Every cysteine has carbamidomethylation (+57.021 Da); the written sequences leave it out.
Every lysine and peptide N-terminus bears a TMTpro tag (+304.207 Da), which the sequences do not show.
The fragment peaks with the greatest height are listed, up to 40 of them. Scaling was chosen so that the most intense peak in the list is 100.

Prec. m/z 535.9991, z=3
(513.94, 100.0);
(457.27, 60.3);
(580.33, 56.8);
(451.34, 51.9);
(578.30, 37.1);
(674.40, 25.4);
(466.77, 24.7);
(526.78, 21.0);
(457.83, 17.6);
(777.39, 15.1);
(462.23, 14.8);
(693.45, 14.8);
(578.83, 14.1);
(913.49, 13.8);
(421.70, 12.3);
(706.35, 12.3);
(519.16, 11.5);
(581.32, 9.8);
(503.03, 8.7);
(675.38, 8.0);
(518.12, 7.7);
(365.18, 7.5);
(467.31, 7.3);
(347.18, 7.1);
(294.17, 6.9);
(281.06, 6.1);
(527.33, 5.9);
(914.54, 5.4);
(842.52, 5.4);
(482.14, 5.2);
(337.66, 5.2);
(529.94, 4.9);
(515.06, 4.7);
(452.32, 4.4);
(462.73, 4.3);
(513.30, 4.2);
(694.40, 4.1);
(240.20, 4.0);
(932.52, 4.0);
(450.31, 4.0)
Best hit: QQLPAALEK - near certain, 99%
Elemental formula: C60[13C]14H126N14[15N]4O20 | Monoisotopic mass: 1604.9747 Da | Mass error: +0.5 ppm | Cleavages seen: 5 of 8 | Precursor neutral mass: 1604.975 Da
Fragment ions: 347.18 (y3++), 421.70 (b5++), 451.34 (y1), 452.32 (y1 M+1), 457.27 (b6++), 466.77 (y6++), 513.94 (b7++), 578.30 (b8++), 580.33 (y2), 581.32 (y2 M+1), 674.40 (b3), 693.45 (y3), 694.40 (y3 M+1), 842.52 (b5), 913.49 (b6), 932.52 (y6)

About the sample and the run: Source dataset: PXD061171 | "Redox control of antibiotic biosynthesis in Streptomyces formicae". Sample from Streptomyces formicae. The sample: material: whole-cell biomass; medium: SFM agar; time: 5 days growth. Digestion: trypsin. Instrument and fragmentation method: Orbitrap Eclipse, CID. Expect fragment mass errors of up to 0.5 m/z.